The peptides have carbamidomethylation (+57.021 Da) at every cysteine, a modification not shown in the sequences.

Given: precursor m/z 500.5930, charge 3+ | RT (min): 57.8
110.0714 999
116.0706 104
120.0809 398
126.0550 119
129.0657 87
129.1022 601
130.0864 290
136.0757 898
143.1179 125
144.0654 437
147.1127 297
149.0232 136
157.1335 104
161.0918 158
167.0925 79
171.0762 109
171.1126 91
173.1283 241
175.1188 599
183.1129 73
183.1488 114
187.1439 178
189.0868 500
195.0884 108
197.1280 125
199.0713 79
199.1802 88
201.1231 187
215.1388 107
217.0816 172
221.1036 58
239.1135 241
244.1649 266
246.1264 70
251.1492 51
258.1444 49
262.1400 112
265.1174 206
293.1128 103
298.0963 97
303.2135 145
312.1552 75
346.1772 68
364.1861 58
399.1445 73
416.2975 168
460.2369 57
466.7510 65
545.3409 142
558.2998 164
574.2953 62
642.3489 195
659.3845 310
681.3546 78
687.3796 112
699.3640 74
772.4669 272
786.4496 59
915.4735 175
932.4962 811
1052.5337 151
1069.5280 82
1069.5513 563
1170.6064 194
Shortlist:
* DTLTHCINELKR 99%
PTMs: only the fixed ones
Formula: C62H106N20O21S
Intensity explained: 50%
Bonds covered: 10 of 11
Source protein: ATP synthase subunit b (G4VJX8)
Species: Schistosoma mansoni
Annotated peaks:
m/z 110.0714: imm H
m/z 932.4962: y7
m/z 175.1188: y1
m/z 1069.5513: y8
m/z 189.0868: a2
m/z 659.3845: y5
m/z 772.4669: y6
m/z 239.1135: int(TH)
m/z 642.3489: y10++
m/z 1170.6064: y9
m/z 187.1439: int(TL-CO)
m/z 915.4735: y7-NH3
m/z 217.0816: b2
m/z 416.2975: y3
m/z 1052.5337: y8-NH3
m/z 303.2135: y2
m/z 545.3409: y4
m/z 197.1280: int(TL-H2O)
m/z 215.1388: int(TL)
m/z 298.0963: int(HC)
m/z 199.0713: b2-H2O
m/z 312.1552: b3-H2O
m/z 399.1445: int(THC)
m/z 466.7510: y7++
m/z 221.1036: int(TH-H2O)

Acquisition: Sample: Schistosoma mansoni. Experimental condition: material: male head; time: adult, 45 days after mouse infection; sex: male. Cleavage enzyme: trypsin.